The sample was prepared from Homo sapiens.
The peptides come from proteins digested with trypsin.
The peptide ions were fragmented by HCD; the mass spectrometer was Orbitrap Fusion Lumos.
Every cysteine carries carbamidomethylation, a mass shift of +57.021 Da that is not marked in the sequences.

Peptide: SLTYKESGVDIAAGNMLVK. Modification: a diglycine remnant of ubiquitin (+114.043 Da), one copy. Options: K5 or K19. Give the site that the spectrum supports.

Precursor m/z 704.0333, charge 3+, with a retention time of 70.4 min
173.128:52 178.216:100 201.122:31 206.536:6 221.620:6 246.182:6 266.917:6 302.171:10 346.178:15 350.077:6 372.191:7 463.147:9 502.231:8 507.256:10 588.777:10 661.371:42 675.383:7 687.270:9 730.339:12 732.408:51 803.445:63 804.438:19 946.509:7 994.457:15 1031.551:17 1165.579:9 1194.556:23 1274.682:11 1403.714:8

The modified site is K5, giving SLTYK(+114.04)ESGVDIAAGNMLVK. Compatible with y6 at 661.371, y7 at 732.408 and y8 at 803.445: K5. Not compatible: K19.

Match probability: 0.99
What each peak is: 173.128 = a2, 201.122 = b2, 246.182 = y2, 302.171 = b3, 372.191 = int(K(+114.04)E), 507.256 = int(TYK(+114.04)), 588.777 = b10-H2O^2, 661.371 = y6, 732.408 = y7, 803.445 = y8, 1031.551 = y10, 1194.556 = b10, 1274.682 = y13, 1403.714 = y14